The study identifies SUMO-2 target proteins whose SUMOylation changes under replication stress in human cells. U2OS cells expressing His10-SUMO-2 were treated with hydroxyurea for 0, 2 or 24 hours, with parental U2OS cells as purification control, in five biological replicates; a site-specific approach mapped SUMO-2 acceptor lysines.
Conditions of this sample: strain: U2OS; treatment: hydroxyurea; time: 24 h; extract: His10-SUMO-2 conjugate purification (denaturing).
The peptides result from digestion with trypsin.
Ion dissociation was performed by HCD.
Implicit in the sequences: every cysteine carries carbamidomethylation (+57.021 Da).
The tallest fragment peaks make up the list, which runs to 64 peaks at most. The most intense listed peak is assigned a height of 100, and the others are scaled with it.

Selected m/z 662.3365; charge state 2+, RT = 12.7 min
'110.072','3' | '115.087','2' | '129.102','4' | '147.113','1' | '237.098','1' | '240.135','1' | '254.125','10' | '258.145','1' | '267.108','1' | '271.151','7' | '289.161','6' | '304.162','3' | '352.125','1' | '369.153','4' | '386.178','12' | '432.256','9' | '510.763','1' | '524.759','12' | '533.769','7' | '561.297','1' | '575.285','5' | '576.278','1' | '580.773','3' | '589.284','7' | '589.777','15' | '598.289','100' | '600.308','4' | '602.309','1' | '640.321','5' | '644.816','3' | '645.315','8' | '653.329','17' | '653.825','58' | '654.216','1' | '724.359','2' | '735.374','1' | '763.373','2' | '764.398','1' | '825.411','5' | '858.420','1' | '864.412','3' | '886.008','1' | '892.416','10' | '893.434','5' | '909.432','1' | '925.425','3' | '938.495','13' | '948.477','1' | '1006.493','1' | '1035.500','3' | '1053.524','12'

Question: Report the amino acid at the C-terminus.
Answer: Lysine (K)

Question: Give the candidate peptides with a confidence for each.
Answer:
#1 NRDLTYEREK (99%)

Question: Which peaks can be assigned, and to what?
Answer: 129.10 -> y1-H2O, 147.11 -> y1, 254.13 -> b2-NH3, 258.15 -> y2-H2O, 271.15 -> b2, 369.15 -> b3-NH3, 386.18 -> b3, 432.26 -> y3, 524.76 -> b8++, 561.30 -> y4, 580.77 -> b9-NH3++, 589.28 -> b9++, 600.31 -> b5, 653.33 -> p-H2O++, 653.83 -> p-NH3++, 724.36 -> y5, 735.37 -> a6, 763.37 -> b6, 825.41 -> y6, 892.42 -> b7, 938.50 -> y7, 1035.50 -> y8-H2O, 1053.52 -> y8

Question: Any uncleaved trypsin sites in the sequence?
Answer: 2: after R2 and R8.

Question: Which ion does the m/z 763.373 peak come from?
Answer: The m/z 763.373 peak is b6, meaning the first 6 residues (NRDLTY), charge 1+.

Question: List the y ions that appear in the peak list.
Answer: y1, y3, y4, y5, y6, y7 and y8.